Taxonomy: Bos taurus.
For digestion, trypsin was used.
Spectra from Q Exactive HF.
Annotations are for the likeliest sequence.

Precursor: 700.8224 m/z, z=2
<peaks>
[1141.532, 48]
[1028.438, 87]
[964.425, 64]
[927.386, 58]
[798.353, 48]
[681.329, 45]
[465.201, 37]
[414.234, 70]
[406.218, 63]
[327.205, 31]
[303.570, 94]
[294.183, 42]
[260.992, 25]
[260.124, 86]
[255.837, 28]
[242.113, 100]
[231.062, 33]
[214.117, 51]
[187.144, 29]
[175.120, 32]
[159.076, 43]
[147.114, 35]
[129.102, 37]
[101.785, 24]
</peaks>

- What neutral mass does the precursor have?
  The calculation (m/z − 1.00728) × 2 returns 1399.630 Da.

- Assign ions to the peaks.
  242.113: b3-H2O, 1028.438: y8, 260.124: b3, 927.386: y7, 1141.532: y9, 798.353: y6, 159.076: b2, 294.183: y2, 129.102: y1-H2O, 147.114: y1

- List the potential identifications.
  TGTLTENNM[Oxidation]EFK, probability 0.99

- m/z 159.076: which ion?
  What appears at m/z 159.076 is b2, namely the first 2 residues (TG), charge 1+.